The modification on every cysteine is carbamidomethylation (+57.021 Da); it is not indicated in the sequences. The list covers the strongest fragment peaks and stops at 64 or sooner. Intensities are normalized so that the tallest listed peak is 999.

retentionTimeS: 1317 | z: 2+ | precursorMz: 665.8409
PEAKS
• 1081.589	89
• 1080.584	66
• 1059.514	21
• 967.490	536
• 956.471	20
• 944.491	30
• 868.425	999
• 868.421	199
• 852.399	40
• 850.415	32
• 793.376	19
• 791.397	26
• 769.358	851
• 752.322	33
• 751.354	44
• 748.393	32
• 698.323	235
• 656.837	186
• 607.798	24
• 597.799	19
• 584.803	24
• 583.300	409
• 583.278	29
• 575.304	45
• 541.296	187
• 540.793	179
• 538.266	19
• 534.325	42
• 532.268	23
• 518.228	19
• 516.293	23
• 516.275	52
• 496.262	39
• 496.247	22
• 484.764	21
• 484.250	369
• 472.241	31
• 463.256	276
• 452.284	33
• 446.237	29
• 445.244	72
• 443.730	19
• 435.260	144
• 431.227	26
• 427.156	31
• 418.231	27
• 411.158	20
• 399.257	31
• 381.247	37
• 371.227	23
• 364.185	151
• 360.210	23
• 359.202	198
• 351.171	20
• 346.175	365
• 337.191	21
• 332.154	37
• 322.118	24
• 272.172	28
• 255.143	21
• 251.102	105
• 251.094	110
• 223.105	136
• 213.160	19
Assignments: 213.16 (int(IV)) | 223.11 (a2) | 251.10 (b2) | 255.14 (y2-NH3) | 272.17 (y2) | 346.18 (b3-H2O) | 359.20 (y3) | 364.19 (b3) | 427.16 (int(DSHS)) | 435.26 (a4) | 445.24 (b4-H2O) | 463.26 (b4) | 484.25 (y9^2) | 496.26 (y4) | 540.79 (y10^2) | 541.30 (y10^2 iso1) | 575.30 (y11-H2O^2) | 583.30 (y5) | 656.84 (precursor-H2O^2) | 698.32 (y6) | 748.39 (b7) | 751.35 (y7-H2O) | 752.32 (y7-NH3) | 769.36 (y7) | 850.42 (y8-H2O) | 868.43 (y8) | 967.49 (y9) | 1059.51 (b10) | 1080.58 (y10) | 1081.59 (y10 iso1)
Suggested sequence: YSIVVADSHSPR
Confidence: high, 99%
Formula: C58H91N17O19 | Calculated monoisotopic mass: 1329.6677 Da | Error: -0.4 ppm | Bonds covered: 9 of 11 | Neutral mass: 1329.667 Da | Residues the ladder does not order: Y1-S2, P11-R12

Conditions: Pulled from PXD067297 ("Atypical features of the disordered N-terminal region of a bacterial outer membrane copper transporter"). Sampled organism(s): Caulobacter vibrioides NA1000. Sample details: strain: NA1000; medium: PYE. The digesting enzyme was trypsin. Which instrument? timsTOF Pro.